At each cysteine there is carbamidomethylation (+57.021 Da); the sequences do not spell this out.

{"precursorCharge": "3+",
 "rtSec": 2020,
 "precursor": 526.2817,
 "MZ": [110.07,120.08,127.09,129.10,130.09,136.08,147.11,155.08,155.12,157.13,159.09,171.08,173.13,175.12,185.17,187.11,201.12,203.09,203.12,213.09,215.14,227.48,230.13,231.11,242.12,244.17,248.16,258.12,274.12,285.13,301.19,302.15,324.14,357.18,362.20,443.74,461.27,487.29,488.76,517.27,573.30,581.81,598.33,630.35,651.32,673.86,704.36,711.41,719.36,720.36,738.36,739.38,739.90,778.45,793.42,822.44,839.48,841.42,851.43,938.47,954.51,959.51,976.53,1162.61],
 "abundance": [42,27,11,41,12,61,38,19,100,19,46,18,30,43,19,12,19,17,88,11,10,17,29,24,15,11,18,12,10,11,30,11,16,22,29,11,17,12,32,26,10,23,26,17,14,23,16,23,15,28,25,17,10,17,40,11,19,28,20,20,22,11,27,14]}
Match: VMALWHQLHVNTK (prob. 99%)
Precursor error: -7.1 ppm
Cleavages seen: 12 of 12
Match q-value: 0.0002
From protein: Microtubule actin crosslinking factor 1 (MACF1, A0AAA9T0L5)
Interpreted peaks: y1 = 147.11 | y2 = 248.16 | y3 = 362.20 | y4 = 461.27 | y5 = 598.33 | y6 = 711.41 | y7 = 839.48 | y8 = 976.53 | y8^2+ = 488.76 | y9 = 1162.61 | y9^2+ = 581.81 | y11^2+ = 673.86 | y12^2+ = 739.38 | b2 = 231.11 | b3 = 302.15 | y1-H2O = 129.10 | y1-NH3 = 130.09 | y7-NH3 = 822.44 | y8-NH3 = 959.51 | y9-NH3^2+ = 573.30 | b6-H2O = 720.36 | a2 = 203.12 | Imm-H = 110.07 | Imm-W = 159.09

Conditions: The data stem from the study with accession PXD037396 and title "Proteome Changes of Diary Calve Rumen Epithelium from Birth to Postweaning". Derived from Bos taurus. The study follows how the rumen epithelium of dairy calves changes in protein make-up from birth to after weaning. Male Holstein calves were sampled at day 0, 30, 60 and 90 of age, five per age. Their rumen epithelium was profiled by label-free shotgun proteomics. Recorded for this sample: strain: Holstein; material: rumen epithelium. Digestion was done with trypsin. Which instrument and fragmentation? Q Exactive HF and HCD.